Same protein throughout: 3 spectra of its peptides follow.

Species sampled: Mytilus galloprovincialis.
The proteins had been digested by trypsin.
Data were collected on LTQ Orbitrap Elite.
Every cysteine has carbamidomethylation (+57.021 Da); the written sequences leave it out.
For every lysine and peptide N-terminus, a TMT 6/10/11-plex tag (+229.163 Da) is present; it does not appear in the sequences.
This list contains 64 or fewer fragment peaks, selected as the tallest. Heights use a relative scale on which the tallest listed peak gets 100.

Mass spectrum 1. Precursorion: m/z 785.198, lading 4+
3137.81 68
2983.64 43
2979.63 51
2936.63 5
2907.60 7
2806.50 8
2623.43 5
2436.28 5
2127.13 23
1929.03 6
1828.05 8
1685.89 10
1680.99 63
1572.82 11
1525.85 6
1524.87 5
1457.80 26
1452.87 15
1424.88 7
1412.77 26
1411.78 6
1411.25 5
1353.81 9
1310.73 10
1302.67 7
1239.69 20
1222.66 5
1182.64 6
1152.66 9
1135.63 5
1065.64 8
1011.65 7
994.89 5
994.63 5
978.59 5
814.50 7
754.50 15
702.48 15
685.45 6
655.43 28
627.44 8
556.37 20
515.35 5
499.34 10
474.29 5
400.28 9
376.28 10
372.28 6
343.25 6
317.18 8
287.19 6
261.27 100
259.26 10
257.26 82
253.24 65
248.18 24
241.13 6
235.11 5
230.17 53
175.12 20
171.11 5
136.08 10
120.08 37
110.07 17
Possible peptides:
* GLVGVVTRPTSGVIDFASSSFEGIKR (99%)
Matched peaks:
3137.81 68 ?
2983.64 43 ?
2979.63 51 ?
2936.63 5 ?
2907.60 7 ?
2806.50 8 ?
2623.43 5 ?
2436.28 5 b22
2127.13 23 y18
1929.03 6 y16
1828.05 8 b16
1685.89 10 ?
1680.99 63 b15
1572.82 11 y12
1525.85 6 ?
1524.87 5 ?
1457.80 26 y11
1452.87 15 b13
1424.88 7 a13
1412.77 26 ?
1411.78 6 ?
1411.25 5 ?
1353.81 9 b12
1310.73 10 y10
1302.67 7 ?
1239.69 20 y9
1222.66 5 y9-NH3
1182.64 6 ?
1152.66 9 y8
1135.63 5 y8-NH3
1065.64 8 ?
1011.65 7 b8
994.89 5 ?
994.63 5 b8-NH3
978.59 5 y6
814.50 7 y5-NH3
754.50 15 b6
702.48 15 y4
685.45 6 y4-NH3
655.43 28 b5
627.44 8 a5
556.37 20 b4
515.35 5 y2-NH3
499.34 10 b3
474.29 5 ?
400.28 9 b2
376.28 10 ?
372.28 6 a2
343.25 6 ?
317.18 8 ?
287.19 6 b1
261.27 100 ?
259.26 10 ?
257.26 82 ?
253.24 65 ?
248.18 24 ?
241.13 6 ?
235.11 5 ?
230.17 53 tag ion
175.12 20 y1
171.11 5 ?
136.08 10 ?
120.08 37 immonium F
110.07 17 ?

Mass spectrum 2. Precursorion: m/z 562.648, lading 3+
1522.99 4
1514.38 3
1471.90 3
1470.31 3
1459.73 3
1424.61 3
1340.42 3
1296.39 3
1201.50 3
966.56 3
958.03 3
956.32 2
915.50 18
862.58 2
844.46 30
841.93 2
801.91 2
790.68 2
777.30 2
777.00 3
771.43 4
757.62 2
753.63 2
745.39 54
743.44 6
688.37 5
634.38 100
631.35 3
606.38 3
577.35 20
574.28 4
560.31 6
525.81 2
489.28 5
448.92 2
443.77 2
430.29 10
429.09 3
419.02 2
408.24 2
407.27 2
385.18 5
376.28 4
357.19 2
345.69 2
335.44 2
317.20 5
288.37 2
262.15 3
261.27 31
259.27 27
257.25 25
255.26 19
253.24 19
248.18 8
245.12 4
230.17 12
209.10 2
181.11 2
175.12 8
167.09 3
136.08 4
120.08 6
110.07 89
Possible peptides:
* SLFGHAVGGAAGAVSR (99%)
Matched peaks:
1522.99 4 ?
1514.38 3 ?
1471.90 3 ?
1470.31 3 ?
1459.73 3 ?
1424.61 3 ?
1340.42 3 ?
1296.39 3 ?
1201.50 3 ?
966.56 3 ?
958.03 3 ?
956.32 2 ?
915.50 18 y11
862.58 2 ?
844.46 30 y10
841.93 2 ?
801.91 2 ?
790.68 2 ?
777.30 2 ?
777.00 3 ?
771.43 4 b5
757.62 2 ?
753.63 2 ?
745.39 54 y9
743.44 6 a5
688.37 5 y8
634.38 100 b4
631.35 3 y7
606.38 3 a4
577.35 20 b3
574.28 4 ?
560.31 6 y6
525.81 2 ?
489.28 5 y5
448.92 2 ?
443.77 2 ?
430.29 10 b2
429.09 3 ?
419.02 2 ?
408.24 2 ?
407.27 2 ?
385.18 5 ?
376.28 4 ?
357.19 2 ?
345.69 2 ?
335.44 2 ?
317.20 5 b1
288.37 2 ?
262.15 3 y2
261.27 31 ?
259.27 27 ?
257.25 25 ?
255.26 19 ?
253.24 19 ?
248.18 8 ?
245.12 4 y2-NH3
230.17 12 tag ion
209.10 2 internal-HA
181.11 2 internal-HA-CO
175.12 8 y1
167.09 3 ?
136.08 4 ?
120.08 6 immonium F
110.07 89 immonium H

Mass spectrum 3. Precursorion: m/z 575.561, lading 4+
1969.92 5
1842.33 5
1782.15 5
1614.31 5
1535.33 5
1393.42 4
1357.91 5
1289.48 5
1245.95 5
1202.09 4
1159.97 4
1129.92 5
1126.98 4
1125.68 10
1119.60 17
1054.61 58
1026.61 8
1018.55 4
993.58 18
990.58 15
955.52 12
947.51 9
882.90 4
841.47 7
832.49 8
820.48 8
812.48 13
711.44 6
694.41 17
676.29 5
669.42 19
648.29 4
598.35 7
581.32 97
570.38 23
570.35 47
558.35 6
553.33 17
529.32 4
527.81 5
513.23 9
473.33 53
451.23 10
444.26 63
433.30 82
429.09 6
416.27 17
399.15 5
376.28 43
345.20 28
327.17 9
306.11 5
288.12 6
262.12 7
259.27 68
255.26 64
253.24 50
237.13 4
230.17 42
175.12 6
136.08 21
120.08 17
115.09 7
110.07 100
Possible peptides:
* DVHIFNPQTADYVHGK (99%)
Matched peaks:
1969.92 5 ?
1842.33 5 ?
1782.15 5 ?
1614.31 5 ?
1535.33 5 ?
1393.42 4 ?
1357.91 5 ?
1289.48 5 ?
1245.95 5 ?
1202.09 4 ?
1159.97 4 ?
1129.92 5 ?
1126.98 4 ?
1125.68 10 ?
1119.60 17 y8
1054.61 58 ?
1026.61 8 ?
1018.55 4 y7
993.58 18 ?
990.58 15 ?
955.52 12 b6
947.51 9 y6
882.90 4 ?
841.47 7 b5
832.49 8 y5
820.48 8 ?
812.48 13 ?
711.44 6 ?
694.41 17 b4
676.29 5 internal-PQTADY
669.42 19 y4
648.29 4 ?
598.35 7 ?
581.32 97 b3
570.38 23 ?
570.35 47 ?
558.35 6 ?
553.33 17 a3
529.32 4 ?
527.81 5 ?
513.23 9 internal-PQTAD
473.33 53 ?
451.23 10 ?
444.26 63 b2
433.30 82 y2
429.09 6 ?
416.27 17 a2
399.15 5 ?
376.28 43 y1
345.20 28 b1
327.17 9 internal-PQT
306.11 5 ?
288.12 6 internal-TAD
262.12 7 internal-FN
259.27 68 ?
255.26 64 ?
253.24 50 ?
237.13 4 internal-VH
230.17 42 tag ion
175.12 6 ?
136.08 21 immonium Y
120.08 17 immonium F
115.09 7 ?
110.07 100 immonium H

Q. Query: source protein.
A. Vacuolar protein sorting-associated protein 13A/C (MGAL_10B034658, A0A8B6GVV3).

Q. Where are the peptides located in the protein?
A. SLFGHAVGGAAGAVSR (53-68), GLVGVVTRPTSGVIDFASSSFEGIKR (146-171), DVHIFNPQTADYVHGK (299-314).

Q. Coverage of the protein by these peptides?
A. The covered part amounts to 58 of 323 residues (18%).